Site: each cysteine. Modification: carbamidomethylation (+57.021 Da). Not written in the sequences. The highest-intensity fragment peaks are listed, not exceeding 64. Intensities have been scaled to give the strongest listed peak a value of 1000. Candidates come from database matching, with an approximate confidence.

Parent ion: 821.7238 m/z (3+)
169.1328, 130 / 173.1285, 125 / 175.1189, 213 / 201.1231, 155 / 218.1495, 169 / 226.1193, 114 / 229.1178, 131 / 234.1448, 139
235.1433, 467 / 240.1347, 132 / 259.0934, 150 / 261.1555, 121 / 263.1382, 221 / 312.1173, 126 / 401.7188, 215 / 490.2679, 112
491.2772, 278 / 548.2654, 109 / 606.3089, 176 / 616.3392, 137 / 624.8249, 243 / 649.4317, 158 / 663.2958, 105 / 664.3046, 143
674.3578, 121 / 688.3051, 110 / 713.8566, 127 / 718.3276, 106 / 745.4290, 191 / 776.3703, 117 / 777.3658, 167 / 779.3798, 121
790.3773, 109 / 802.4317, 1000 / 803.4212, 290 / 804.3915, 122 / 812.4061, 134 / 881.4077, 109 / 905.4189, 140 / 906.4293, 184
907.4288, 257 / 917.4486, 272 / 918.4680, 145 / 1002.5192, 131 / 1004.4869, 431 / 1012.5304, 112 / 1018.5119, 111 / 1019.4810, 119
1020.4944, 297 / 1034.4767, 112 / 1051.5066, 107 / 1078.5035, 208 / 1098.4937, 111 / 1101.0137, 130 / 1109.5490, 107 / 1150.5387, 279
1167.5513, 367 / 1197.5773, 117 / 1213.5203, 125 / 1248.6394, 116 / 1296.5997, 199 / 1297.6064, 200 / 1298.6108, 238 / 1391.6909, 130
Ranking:
1. VYTVEKADNFEYSDPVDGSISK (probable)
Mods: none
Elemental formula: C109H163N25O40
Monoisotopic mass: 2462.1489 Da
Mass error: +0.3 ppm
Protein match: Phosphoglucomutase-1 (Pgm1, Q9D0F9)
Position in protein: 465-486
Species: Mus musculus
Observed mass: 2462.150 Da
Order not fixed by the main ion series: V1-Y2, T3-N9, P15-V16, G18-I20, S21-K22
Identified fragments: 234.1448 [y2]; 235.1433 [a2]; 263.1382 [b2]; 401.7188 [y8++]; 491.2772 [y5]; 606.3089 [y6]; 802.4317 [y8]; 917.4486 [y9]; 1004.4869 [y10]; 1020.4944 [b9]; 1101.0137 [y20++]; 1150.5387 [b10-NH3]; 1167.5513 [b10]; 1296.5997 [b11]; 1297.6064 [b11 M+1]; 1298.6108 [b11 M+2]

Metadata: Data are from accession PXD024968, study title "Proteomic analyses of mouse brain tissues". The sample comes from Mus musculus. Protease used: trypsin. Spectra were acquired by HCD fragmentation; the instrument was Q Exactive HF.